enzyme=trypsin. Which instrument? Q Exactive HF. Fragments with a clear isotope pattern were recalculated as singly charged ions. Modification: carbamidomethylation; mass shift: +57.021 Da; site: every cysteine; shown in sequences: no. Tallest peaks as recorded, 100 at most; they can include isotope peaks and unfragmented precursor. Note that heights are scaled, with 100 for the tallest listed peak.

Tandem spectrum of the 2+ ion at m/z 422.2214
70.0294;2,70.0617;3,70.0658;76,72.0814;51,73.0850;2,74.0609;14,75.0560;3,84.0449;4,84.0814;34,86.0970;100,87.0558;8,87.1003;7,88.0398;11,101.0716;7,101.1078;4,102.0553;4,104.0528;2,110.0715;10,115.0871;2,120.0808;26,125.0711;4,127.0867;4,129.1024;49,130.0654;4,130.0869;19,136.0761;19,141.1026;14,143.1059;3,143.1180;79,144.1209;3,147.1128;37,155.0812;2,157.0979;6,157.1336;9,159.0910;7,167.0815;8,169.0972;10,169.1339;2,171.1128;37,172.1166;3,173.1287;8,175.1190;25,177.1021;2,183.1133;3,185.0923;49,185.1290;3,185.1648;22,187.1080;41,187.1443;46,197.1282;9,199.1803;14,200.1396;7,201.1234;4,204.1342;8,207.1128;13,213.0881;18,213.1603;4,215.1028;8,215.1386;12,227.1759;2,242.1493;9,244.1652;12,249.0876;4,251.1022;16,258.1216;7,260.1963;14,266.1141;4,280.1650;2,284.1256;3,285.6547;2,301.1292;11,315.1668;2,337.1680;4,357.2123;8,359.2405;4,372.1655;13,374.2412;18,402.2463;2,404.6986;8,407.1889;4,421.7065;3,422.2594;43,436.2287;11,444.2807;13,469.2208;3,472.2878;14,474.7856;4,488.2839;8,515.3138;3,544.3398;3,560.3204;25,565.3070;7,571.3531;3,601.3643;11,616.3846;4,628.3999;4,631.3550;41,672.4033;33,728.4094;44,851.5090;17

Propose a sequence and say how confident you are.
DPAWNLK - 0.99

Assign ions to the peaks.
70.0658 immonium P; 84.0814 immonium K-17; 86.0970 immonium L/I; 87.0558 immonium N; 87.1003 immonium L/I M+1; 88.0398 a(1); 101.1078 immonium K; 129.1024 y(1)-18; 130.0869 y(1)-17; 147.1128 y(1); 159.0910 immonium W; 185.0923 a(2); 213.0881 b(2); 260.1963 y(2); 266.1141 b(3)-18; 284.1256 b(3); 357.2123 y(3)-17; 372.1655 int AWN; 374.2412 y(3); 469.2208 int PAWN; 560.3204 y(4); 631.3550 y(5); 728.4094 y(6)

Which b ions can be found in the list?
b2 and b3.

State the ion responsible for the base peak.
m/z 86.0970 is due to immonium L/I, that is, the immonium ion of leucine or isoleucine.

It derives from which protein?
Nitrate reductase [NADPH] (BJF96_g6685, A0AA45AK91), residues 595 to 601; it is shared, with other genes numbering 1.

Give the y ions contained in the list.
y1, y2, y3, y4, y5 and y6.